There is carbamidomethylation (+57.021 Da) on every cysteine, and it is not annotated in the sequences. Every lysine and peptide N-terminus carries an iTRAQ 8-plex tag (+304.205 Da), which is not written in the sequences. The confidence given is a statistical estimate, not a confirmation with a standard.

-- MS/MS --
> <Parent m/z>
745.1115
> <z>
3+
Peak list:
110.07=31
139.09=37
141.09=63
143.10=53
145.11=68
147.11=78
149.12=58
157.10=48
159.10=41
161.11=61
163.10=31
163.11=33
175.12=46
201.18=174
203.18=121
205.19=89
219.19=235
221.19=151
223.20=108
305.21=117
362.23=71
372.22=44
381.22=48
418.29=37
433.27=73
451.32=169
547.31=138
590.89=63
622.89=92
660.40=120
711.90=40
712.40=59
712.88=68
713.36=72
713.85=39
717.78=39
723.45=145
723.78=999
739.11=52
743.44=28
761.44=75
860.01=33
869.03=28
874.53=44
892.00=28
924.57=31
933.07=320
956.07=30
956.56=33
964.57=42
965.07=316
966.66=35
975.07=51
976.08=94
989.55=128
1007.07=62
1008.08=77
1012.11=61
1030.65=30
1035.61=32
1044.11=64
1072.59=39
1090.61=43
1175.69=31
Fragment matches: 451.32 = y(1) +K | 1030.65 = y(3) +M(ox)K | 622.89 = y(5)(2+) +TI | 362.23 = b(1) +G | 433.27 = b(2) +A | 547.31 = b(3) +N | 660.40 = b(4) +I | 761.44 = b(5) +T | 874.53 = b(6) +L | 989.55 = b(7) +D | 1090.61 = b(8) +T | 892.00 = b(11)(2+) +IM(ox)K | 590.89 = y(5)-CH4SO(2+) | 743.44 = b(5)-H2O | 1072.59 = b(8)-H2O | 723.78 = p-CH4SO(3+) | 739.11 = p-H2O(3+) | 305.21 = cleaved tag
Sequences that fit:
  GANITLDTIM(ox)KK (0.99)
Modifications: oxidation on M10 | Formula: C77[13C]21H173N24[15N]3O28S | Calculated monoisotopic mass: 2232.3280 Da | Intensity explained: 40% | Bond coverage: 10 of 11 | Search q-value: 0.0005 | Stretches of unproven order: M10-K11

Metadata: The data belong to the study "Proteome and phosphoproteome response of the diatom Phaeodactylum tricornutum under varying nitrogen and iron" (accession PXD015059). Source species: Phaeodactylum tricornutum. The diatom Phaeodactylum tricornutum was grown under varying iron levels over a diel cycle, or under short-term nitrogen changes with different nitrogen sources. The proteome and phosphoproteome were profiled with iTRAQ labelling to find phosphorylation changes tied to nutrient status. Recorded for this sample: material: cells. For digestion, trypsin was used. These spectra were measured on LTQ Orbitrap Velos.